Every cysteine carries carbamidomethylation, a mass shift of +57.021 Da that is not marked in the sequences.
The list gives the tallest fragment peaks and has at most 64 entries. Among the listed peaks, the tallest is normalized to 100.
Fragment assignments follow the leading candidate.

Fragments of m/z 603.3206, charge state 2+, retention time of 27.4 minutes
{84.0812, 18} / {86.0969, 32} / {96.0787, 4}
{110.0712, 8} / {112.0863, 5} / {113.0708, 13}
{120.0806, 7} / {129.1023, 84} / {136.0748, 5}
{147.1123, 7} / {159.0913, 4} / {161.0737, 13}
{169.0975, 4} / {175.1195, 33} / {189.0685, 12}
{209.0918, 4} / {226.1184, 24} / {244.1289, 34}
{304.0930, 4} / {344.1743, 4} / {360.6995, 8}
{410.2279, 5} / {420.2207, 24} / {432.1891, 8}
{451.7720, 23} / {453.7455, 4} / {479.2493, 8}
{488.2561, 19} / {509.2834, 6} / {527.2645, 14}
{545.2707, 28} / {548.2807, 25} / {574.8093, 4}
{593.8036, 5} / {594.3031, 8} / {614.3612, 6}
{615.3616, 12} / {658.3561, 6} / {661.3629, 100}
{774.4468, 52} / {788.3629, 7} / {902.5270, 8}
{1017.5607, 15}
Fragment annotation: 175.12: y1+ +R, 420.22: y4+ +STG, 548.28: y5+ +Q, 661.36: y6+ +L, 774.45: y7+ +I, 902.53: y8+ +K, 451.77: y8++, 1017.56: y9+ +D, 509.28: y9++, 574.81: y10++ +M, 189.07: b2+ +GM, 304.09: b3+ +D, 432.19: b4+ +K, 545.27: b5+ +I, 658.36: b6+ +L, 527.26: b5-H2O+, 161.07: a2+, 594.30: p-H2O++, 244.13: int. DK, 84.08: imm(K-NH3), 86.10: imm(L/I), 112.09: imm(R-NH3)
Call: GMDKILQSTGR (confidence 0.99)
Elemental formula: C49H88N16O17S
Mass error: +2.7 ppm
Share of listed intensity explained: 66%
Cleavages seen: 8 of 10
Residues whose order the peaks leave open: S8-G10

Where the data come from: The proteins had been digested by trypsin. The instrument in this experiment was Q Exactive HF.